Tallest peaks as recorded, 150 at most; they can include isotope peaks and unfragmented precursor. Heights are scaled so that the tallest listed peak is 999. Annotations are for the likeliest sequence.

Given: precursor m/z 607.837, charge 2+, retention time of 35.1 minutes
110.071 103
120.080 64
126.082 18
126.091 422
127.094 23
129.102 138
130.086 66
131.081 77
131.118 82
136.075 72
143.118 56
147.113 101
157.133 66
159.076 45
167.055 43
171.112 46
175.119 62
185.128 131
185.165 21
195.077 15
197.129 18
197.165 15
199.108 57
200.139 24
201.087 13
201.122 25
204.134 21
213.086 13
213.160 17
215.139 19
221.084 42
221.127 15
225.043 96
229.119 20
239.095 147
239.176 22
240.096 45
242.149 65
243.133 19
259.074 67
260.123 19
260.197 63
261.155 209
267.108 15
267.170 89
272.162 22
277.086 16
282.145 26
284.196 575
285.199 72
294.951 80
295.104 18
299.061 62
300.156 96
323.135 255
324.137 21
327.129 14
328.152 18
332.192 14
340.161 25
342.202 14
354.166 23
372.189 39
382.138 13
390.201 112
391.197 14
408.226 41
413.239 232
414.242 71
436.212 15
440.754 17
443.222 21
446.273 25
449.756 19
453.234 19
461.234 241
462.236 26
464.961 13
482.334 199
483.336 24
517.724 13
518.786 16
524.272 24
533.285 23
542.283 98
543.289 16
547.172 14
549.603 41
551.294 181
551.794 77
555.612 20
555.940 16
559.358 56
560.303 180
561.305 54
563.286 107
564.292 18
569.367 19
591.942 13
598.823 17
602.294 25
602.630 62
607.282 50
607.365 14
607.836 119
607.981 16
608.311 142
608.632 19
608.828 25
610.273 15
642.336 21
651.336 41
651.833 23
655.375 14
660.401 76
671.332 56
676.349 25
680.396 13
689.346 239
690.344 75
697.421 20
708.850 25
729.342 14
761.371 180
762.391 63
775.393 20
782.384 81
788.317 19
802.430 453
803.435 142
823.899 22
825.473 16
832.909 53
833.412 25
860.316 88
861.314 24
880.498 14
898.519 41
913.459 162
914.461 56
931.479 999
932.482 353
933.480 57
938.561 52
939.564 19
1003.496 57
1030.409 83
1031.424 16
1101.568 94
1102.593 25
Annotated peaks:
931.479 y9
284.196 b2
802.430 y8
126.091 Imm-K(ac)-17
932.482 y9 isotope
461.234 y5
689.346 y7
413.239 b3
261.155 y3
551.294 y10(2+)
560.303 y6
913.459 y9-18
803.435 y8 isotope
129.102 y1-18
607.836 p(2+)
390.201 y4
147.113 y1
542.283 internal K(+42.01)ELE
300.156 internal K(+42.01)E
1101.568 y10
267.170 b2-17
551.794 y10(2+) isotope
690.344 y7 isotope
285.199 b2 isotope
414.242 b3 isotope
130.086 y1-17
933.480 y9 2nd isotope
143.118 Imm-K(ac)
671.332 y7-18
914.461 y9-18 isotope
561.305 y6 isotope
171.112 internal VA
372.189 y4-18
462.236 y5 isotope
282.145 internal K(+42.01)E-18
201.122 internal EV-28
127.094 Imm-K(ac)-17 isotope
272.162 internal K(+42.01)E-28
443.222 y5-18
204.134 y2
229.119 internal EV
215.139 internal EL-28
243.133 internal EL
598.823 p-18(2+)
825.473 b7
543.289 internal K(+42.01)ELE isotope
342.202 internal LEV
201.087 internal AE
Rank 1: LK(+42.01)ELEVAEGGK
Estimated probability: 85%
Lower-ranked matches: (+42.01)-LKELEVAEGGK (confidence 15%)
Too few site-determining ions to place the modification firmly.
Intensity explained: 59%; Backbone bonds with an ion: 10 of 10; Protein match: Hsp90 co-chaperone Cdc37 (CDC37, Q16543); Residues: 68-78
Likely interfering peptide: SATFDHEHHTTIVATR (3+, m/z 608.30): b2 159.076, y1 175.119, b3 260.123, y4 446.273, y5 559.358, y6 660.401, b7 788.317

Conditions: The sample analysed here came from Homo sapiens. Cleaved with trypsin. How were the ions fragmented? By HCD.